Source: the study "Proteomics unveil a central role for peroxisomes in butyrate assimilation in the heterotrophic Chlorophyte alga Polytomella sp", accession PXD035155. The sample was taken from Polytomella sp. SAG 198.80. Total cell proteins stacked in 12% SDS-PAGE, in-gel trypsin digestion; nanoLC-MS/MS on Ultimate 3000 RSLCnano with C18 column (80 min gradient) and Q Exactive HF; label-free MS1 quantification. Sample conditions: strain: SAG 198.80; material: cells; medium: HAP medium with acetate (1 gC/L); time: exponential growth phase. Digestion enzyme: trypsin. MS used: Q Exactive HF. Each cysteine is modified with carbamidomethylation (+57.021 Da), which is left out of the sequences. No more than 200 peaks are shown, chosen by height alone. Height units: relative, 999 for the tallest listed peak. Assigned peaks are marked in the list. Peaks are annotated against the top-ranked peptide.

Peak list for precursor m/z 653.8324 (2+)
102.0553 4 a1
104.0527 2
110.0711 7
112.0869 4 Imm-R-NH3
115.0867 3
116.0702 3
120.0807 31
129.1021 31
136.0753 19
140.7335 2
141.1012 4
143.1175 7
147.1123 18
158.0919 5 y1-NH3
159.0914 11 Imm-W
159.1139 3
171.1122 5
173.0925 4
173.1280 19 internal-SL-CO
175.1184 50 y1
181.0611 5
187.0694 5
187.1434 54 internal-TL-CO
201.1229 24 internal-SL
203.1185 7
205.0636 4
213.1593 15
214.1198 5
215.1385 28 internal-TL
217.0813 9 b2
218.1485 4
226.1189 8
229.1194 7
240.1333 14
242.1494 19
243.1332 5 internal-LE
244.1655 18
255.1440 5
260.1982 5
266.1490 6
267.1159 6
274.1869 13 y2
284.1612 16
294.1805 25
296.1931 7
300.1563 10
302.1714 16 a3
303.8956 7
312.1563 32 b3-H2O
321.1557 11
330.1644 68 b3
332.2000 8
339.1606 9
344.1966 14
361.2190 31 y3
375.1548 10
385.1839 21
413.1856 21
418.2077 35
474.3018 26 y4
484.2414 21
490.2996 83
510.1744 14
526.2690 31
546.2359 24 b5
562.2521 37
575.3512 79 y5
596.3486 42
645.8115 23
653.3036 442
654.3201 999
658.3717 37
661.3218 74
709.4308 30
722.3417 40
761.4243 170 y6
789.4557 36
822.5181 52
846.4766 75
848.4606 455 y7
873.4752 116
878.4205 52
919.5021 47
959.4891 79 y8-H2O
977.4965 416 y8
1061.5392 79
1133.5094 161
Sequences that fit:
- (ac)-SSLESWTLSVR, 99%
Chemical formula: C57H91N15O20 | Precursor mass error: -4.8 ppm | Share of listed intensity explained: 35% | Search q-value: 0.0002